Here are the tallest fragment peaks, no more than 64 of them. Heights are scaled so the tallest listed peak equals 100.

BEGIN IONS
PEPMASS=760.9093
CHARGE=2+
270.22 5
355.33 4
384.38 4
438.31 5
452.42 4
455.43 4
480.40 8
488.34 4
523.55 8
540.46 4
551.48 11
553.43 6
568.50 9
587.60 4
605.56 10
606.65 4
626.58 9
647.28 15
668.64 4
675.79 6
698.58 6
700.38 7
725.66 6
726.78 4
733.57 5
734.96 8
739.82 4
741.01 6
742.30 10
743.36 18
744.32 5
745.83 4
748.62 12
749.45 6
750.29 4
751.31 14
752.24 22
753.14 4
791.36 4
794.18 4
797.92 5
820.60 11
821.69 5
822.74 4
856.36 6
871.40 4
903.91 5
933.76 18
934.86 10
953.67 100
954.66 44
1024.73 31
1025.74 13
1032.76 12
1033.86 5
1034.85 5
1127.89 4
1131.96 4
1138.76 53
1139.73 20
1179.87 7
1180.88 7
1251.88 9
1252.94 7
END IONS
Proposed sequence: IGVINAPLW(kyn)YDAGK, probability 0.90
Modifications: oxidation to kynurenine on W9; Molecular formula: C71H109N17O20; Theoretical neutral mass: 1519.8035 Da; Precursor error: +0.4 ppm; Bonds covered: 6 of 13; Neutral mass: 1519.804 Da; Residues the ladder does not order: I1-V3, P7-L8, Y10-K14
Explained peaks: 270.22 [b3], 480.40 [b5-17], 540.46 [a6], 551.48 [b6-17], 553.43 [y5], 568.50 [b6], 626.58 [y11^2], 743.36 [y6], 744.32 [y6+i], 752.24 [precursor-18^2], 953.67 [y8], 954.66 [y8+i], 1024.73 [y9], 1025.74 [y9+i], 1138.76 [y10], 1139.73 [y10+i], 1251.88 [y11], 1252.94 [y11+i]

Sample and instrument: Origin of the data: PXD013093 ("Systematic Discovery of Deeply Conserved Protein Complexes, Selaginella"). Organism: Selaginella moellendorffii. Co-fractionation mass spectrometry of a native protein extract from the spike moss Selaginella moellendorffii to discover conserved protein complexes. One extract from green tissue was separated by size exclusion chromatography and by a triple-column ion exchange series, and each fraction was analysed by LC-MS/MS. Experimental condition: run type: fraction series; material: green tissue; extract: native protein extract, size exclusion chromatography; fraction: SEC fraction 12. Cleavage enzyme: trypsin. The instrument in this experiment was Orbitrap Fusion Lumos. Expect fragment mass errors of up to 0.5 m/z.